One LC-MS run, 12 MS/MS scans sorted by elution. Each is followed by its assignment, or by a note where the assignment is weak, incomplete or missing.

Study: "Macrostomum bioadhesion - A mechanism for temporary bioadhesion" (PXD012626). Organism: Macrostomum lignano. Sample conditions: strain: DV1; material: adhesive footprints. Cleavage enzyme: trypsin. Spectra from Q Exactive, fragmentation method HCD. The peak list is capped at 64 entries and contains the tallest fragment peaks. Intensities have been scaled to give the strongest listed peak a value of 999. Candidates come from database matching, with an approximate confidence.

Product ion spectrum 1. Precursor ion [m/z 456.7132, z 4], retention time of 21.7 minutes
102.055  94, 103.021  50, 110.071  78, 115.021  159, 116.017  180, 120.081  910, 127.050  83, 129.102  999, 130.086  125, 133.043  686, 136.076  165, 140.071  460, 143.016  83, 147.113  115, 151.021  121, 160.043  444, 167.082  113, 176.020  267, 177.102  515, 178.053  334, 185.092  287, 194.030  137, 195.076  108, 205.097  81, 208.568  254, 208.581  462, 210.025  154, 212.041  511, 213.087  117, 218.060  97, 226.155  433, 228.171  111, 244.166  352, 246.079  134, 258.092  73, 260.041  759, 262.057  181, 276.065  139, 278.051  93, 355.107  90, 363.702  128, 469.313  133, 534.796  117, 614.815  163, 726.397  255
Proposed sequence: ETC[Carbamidomethyl]GFC[Carbamidomethyl]DVKPC[Carbamidomethyl]PKPK isolated at M+1 [90%]
Mods: carbamidomethylation on C3, carbamidomethylation on C6 and carbamidomethylation on C11 | Backbone bonds with an ion: 6 of 14 | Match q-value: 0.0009
Labelled peaks: 147.113 (y1), 244.166 (y2), 469.313 (y4), 726.397 (y6), 363.702 (y6 2+), 534.796 (y9 2+), 614.815 (y10 2+), 129.102 (y1-H2O), 130.086 (y1-NH3), 226.155 (y2-H2O), 213.087 (b2-H2O), 102.055 (a1), 120.081 (immonium F), 133.043 (immonium C(cam))

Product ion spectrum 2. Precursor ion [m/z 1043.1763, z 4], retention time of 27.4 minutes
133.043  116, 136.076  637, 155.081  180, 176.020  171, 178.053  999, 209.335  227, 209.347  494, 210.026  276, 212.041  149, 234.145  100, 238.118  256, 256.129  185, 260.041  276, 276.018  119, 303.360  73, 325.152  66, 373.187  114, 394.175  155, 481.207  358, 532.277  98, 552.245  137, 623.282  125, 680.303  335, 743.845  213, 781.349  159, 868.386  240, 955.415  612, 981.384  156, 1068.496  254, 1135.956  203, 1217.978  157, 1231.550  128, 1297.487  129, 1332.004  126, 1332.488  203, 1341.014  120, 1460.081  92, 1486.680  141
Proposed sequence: TGSTRC[Carbamidomethyl]ASC[Carbamidomethyl]PAGSYAHSSGSC[Carbamidomethyl]QYC[Carbamidomethyl]SPGTYISSTGAASC[Carbamidomethyl]SK isolated at M+3 [75%]; TGSTRC[Carbamidomethyl]ASC[Carbamidomethyl]PAGSYAHSSGSC[Carbamidomethyl]Q[Deamidated]YC[Carbamidomethyl]SPGTYISSTGAASC[Carbamidomethyl]SK isolated at M+2 [10%]
Labelled peaks (best match): 234.145 (y2), 394.175 (y3), 481.207 (y4), 552.245 (y5), 623.282 (y6), 680.303 (y7), 781.349 (y8), 868.386 (y9), 955.415 (y10), 1068.496 (y11), 1231.550 (y12), 1486.680 (y15), 743.845 (y15 2+), 981.384 (b9), 1135.956 (b22 2+), 1297.487 (b24 2+), 1341.014 (b25 2+), 1332.004 (b25-H2O 2+), 155.081 (int PG), 238.118 (int PGT-H2O), 256.129 (int PGT), 532.277 (int PGTYI), 133.043 (immonium C(cam)), 136.076 (immonium Y)

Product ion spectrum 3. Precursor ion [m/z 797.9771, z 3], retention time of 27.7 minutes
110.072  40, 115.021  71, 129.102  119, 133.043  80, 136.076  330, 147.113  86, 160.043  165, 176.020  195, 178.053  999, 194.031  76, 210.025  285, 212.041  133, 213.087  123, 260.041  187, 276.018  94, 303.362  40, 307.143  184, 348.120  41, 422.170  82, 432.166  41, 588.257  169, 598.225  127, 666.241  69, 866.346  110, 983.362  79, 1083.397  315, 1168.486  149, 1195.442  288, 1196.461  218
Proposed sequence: RC[Carbamidomethyl]DGVYDC[Carbamidomethyl]GLPDTTDEDDC[Carbamidomethyl]K isolated at M+1 [99%]
Mods: carbamidomethylation on C2, carbamidomethylation on C8 and carbamidomethylation on C19 | Backbone bonds with an ion: 10 of 19 | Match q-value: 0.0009
Labelled peaks: 147.113 (y1), 307.143 (y2), 422.170 (y3), 666.241 (y5), 983.362 (y8), 1195.442 (y10), 598.225 (y10 2+), 432.166 (b3), 588.257 (b5), 866.346 (b7), 1083.397 (b9), 129.102 (y1-H2O), 213.087 (int PD), 133.043 (immonium C(cam)), 136.076 (immonium Y)

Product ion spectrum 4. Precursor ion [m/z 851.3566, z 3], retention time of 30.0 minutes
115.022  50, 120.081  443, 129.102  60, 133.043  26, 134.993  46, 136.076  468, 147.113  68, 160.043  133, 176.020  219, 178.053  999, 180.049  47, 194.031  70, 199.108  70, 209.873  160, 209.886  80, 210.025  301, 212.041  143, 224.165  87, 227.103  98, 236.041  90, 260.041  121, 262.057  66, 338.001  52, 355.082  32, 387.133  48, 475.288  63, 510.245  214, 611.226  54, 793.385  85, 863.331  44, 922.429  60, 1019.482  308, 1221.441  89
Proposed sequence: ARGDTC[Carbamidomethyl]SDENDYFPEC[Carbamidomethyl]SASQLK isolated at M+2 [90%]
Mods: carbamidomethylation on C6 and carbamidomethylation on C16 | Backbone bonds with an ion: 7 of 21 | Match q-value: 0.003
Labelled peaks: 147.113 (y1), 475.288 (y4), 793.385 (y7), 922.429 (y8), 1019.482 (y9), 510.245 (y9 2+), 863.331 (b8), 1221.441 (b11), 611.226 (b11 2+), 129.102 (y1-H2O), 387.133 (int PEC[Carbamidomethyl]), 120.081 (immonium F), 133.043 (immonium C(cam)), 136.076 (immonium Y)

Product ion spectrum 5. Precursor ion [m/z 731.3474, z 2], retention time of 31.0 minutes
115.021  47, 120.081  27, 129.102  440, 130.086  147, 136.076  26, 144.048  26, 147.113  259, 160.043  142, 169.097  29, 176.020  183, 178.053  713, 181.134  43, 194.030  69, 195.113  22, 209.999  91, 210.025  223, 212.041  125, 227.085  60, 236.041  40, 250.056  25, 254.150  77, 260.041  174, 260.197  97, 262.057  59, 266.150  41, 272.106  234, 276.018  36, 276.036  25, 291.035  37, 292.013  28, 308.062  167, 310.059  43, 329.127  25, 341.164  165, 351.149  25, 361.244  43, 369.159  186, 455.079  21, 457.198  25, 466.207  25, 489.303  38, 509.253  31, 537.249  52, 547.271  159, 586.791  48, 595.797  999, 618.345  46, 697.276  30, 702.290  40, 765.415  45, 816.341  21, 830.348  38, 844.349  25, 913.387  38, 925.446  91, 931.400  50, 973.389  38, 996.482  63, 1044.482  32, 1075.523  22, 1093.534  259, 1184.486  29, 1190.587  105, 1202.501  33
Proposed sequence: C[Pyro-carbamidomethyl]KPPAC[Carbamidomethyl]FEQTIK [75%]; anything else [25%]
Labelled peaks: 147.113 (y1), 260.197 (y2), 361.244 (y3), 489.303 (y4), 618.345 (y5), 765.415 (y6), 925.446 (y7), 996.482 (y8), 1093.534 (y9), 547.271 (y9 2+), 1190.587 (y10), 595.797 (y10 2+), 272.106 (b2), 369.159 (b3), 466.207 (b4), 537.249 (b5), 697.276 (b6), 844.349 (b7), 973.389 (b8), 1202.501 (b10), 129.102 (y1-H2O), 130.086 (y1-NH3), 1075.523 (y9-H2O), 586.791 (y10-H2O 2+), 351.149 (b3-H2O), 1184.486 (b10-H2O), 341.164 (a3), 509.253 (a5), 169.097 (int PA), 195.113 (int PP), 266.150 (int PPA), 329.127 (int PAC[Carbamidomethyl]), 702.290 (int PPAC[Carbamidomethyl]FE), 120.081 (immonium F)

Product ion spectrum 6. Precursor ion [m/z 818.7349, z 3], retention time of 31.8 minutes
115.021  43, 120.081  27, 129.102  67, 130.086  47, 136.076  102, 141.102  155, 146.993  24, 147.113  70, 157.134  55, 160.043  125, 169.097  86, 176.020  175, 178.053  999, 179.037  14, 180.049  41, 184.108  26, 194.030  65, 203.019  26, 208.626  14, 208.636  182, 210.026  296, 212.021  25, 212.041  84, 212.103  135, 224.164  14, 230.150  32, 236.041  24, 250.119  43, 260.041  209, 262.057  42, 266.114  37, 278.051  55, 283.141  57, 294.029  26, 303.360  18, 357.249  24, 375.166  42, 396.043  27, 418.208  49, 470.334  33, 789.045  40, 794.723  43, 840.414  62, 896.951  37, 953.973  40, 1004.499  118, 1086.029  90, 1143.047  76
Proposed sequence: APNYTNLGC[Carbamidomethyl]YRDTGERDLPLK isolated at M+1 [90%]
Mods: carbamidomethylation on C9 | Backbone bonds with an ion: 10 of 20 | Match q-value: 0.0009
Labelled peaks: 147.113 (y1), 357.249 (y3), 470.334 (y4), 840.414 (y14 2+), 896.951 (y15 2+), 953.973 (y16 2+), 1004.499 (y17 2+), 1086.029 (y18 2+), 1143.047 (y19 2+), 794.723 (y20 3+), 169.097 (b2), 283.141 (b3), 129.102 (y1-H2O), 130.086 (y1-NH3), 266.114 (b3-NH3), 141.102 (a2), 375.166 (int PNY), 136.076 (immonium Y)

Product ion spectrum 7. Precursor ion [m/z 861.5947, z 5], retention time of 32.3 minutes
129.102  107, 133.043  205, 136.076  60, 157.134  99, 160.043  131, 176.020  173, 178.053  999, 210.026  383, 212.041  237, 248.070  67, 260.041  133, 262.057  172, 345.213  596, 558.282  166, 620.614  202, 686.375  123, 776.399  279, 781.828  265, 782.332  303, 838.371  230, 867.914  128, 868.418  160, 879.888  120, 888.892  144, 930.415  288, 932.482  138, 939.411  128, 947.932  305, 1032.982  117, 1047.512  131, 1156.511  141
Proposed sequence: ARAC[Carbamidomethyl]VKPDQC[Carbamidomethyl]TC[Carbamidomethyl]DLTTLSC[Carbamidomethyl]GLC[Carbamidomethyl]SQGRC[Carbamidomethyl]VN[Deamidated]GVATC[Carbamidomethyl]VPTK isolated at M+2 [90%]
Mods: carbamidomethylation on C4, carbamidomethylation on C10, carbamidomethylation on C12, carbamidomethylation on C19, carbamidomethylation on C22, carbamidomethylation on C27, deamidation on N29 and carbamidomethylation on C34 | Backbone bonds with an ion: 14 of 37
Labelled peaks: 345.213 (y3), 776.399 (y7), 932.482 (y9), 1047.512 (y10), 867.914 (y16 2+), 947.932 (y17 2+), 1032.982 (y19 2+), 1156.511 (y21 2+), 558.282 (b5), 686.375 (b6), 781.828 (b13 2+), 838.371 (b14 2+), 888.892 (b15 2+), 939.411 (b16 2+), 129.102 (y1-H2O), 879.888 (b15-H2O 2+), 930.415 (b16-H2O 2+), 248.070 (int SC[Carbamidomethyl]), 133.043 (immonium C(cam)), 782.332 (b13 2+ isotope), 868.418 (y16 2+ isotope)

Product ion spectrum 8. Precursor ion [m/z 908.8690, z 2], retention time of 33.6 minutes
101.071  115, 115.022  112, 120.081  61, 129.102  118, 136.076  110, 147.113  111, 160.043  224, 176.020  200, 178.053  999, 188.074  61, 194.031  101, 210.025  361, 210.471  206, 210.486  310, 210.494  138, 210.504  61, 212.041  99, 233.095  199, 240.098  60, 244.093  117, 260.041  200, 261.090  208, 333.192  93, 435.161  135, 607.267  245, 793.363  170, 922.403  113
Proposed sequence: MEQDENFESVC[Carbamidomethyl]NWK isolated at M+1 [90%]
Mods: carbamidomethylation on C11 | Backbone bonds with an ion: 6 of 13 | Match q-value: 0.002
Labelled peaks: 147.113 (y1), 333.192 (y2), 607.267 (y4), 793.363 (y6), 922.403 (y7), 261.090 (b2), 129.102 (y1-H2O), 233.095 (a2), 101.071 (immonium Q), 120.081 (immonium F)

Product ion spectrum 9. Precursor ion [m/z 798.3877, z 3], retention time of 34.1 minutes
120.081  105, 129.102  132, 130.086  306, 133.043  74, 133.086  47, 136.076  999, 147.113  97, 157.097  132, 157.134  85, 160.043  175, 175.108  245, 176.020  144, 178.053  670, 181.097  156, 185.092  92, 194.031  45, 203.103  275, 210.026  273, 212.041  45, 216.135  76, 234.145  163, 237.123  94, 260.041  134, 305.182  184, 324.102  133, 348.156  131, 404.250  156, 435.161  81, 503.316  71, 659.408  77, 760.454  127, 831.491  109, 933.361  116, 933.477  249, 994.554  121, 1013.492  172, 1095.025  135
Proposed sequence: TTYC[Carbamidomethyl]GGSWRNDVYATGVVVASK isolated at M+2 [99%]
Mods: carbamidomethylation on C4 | Backbone bonds with an ion: 12 of 21 | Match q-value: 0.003
Labelled peaks: 147.113 (y1), 234.145 (y2), 305.182 (y3), 404.250 (y4), 503.316 (y5), 659.408 (y7), 760.454 (y8), 831.491 (y9), 994.554 (y10), 933.477 (y18 2+), 1013.492 (y19 2+), 1095.025 (y20 2+), 203.103 (b2), 129.102 (y1-H2O), 130.086 (y1-NH3), 216.135 (y2-H2O), 185.092 (b2-H2O), 348.156 (b3-H2O), 175.108 (a2), 157.097 (int GV), 324.102 (int YC[Carbamidomethyl]), 133.043 (immonium C(cam)), 136.076 (immonium Y)

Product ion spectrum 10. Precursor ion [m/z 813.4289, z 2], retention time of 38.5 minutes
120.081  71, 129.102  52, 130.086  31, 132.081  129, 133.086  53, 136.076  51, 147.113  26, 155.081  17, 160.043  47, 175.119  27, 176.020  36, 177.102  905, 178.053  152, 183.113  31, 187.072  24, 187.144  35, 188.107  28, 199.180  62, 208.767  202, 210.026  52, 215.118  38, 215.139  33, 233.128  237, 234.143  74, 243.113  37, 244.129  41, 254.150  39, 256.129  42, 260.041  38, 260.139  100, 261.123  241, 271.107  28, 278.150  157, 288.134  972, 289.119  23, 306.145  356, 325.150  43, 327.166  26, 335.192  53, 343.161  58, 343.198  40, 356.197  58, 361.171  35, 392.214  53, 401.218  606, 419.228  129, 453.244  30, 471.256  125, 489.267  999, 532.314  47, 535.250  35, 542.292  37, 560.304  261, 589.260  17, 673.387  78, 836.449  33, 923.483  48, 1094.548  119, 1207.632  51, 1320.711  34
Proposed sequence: [Carbamidomethyl]-FTLIGNSYLAPGTSK [75%]; anything else [25%]
Labelled peaks: 147.113 (y1), 234.143 (y2), 335.192 (y3), 392.214 (y4), 489.267 (y5), 560.304 (y6), 673.387 (y7), 836.449 (y8), 923.483 (y9), 1094.548 (y11), 1207.632 (y12), 1320.711 (y13), 306.145 (b2), 419.228 (b3), 532.314 (b4), 129.102 (y1-H2O), 130.086 (y1-NH3), 471.256 (y5-H2O), 542.292 (y6-H2O), 453.244 (y9-H2O 2+), 288.134 (b2-H2O), 401.218 (b3-H2O), 177.102 (a1), 278.150 (a2), 155.081 (int PG), 187.144 (int TL-CO), 215.139 (int TL), 256.129 (int PGT), 327.166 (int APGT), 343.161 (int PGTS), 120.081 (immonium F), 136.076 (immonium Y)

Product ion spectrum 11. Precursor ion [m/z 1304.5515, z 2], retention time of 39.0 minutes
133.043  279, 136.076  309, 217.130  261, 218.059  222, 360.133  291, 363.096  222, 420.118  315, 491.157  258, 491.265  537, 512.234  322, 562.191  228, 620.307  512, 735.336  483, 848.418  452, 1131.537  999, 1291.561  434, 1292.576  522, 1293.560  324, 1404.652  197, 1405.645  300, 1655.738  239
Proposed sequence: AAGC[Carbamidomethyl]SDYEVSYLC[Carbamidomethyl]PADIDEC[Carbamidomethyl]ALK isolated at M+1 [90%]
Mods: carbamidomethylation on C4, carbamidomethylation on C13 and carbamidomethylation on C20 | Backbone bonds with an ion: 9 of 22 | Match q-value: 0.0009
Labelled peaks: 491.265 (y4), 620.307 (y5), 735.336 (y6), 848.418 (y7), 1131.537 (y10), 1291.561 (y11), 1404.652 (y12), 360.133 (b4), 562.191 (b6), 218.059 (int GC[Carbamidomethyl]), 363.096 (int C[Carbamidomethyl]SD), 420.118 (int GC[Carbamidomethyl]SD), 512.234 (int PADID), 133.043 (immonium C(cam)), 136.076 (immonium Y), 1405.645 (y12 isotope)

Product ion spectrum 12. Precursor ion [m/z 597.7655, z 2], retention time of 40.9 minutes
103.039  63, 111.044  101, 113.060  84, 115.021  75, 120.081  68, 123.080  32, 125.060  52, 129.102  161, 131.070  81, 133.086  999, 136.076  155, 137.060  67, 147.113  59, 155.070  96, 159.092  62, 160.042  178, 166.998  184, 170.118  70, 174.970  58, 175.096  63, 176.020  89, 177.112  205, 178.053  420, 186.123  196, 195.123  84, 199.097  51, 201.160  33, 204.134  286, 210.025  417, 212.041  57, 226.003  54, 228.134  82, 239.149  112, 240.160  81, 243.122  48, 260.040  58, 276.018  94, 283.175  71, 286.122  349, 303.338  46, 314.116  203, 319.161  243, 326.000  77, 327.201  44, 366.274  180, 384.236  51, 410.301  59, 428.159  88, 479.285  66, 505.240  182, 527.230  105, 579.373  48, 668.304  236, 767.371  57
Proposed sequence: C[Pyro-carbamidomethyl]GINVYWDGK [70%]; anything else [30%]
Labelled peaks: 147.113 (y1), 204.134 (y2), 319.161 (y3), 505.240 (y4), 668.304 (y5), 767.371 (y6), 314.116 (b3), 428.159 (b4), 527.230 (b5), 129.102 (y1-H2O), 186.123 (y2-H2O), 286.122 (a3), 327.201 (int INV), 136.076 (immonium Y), 159.092 (immonium W)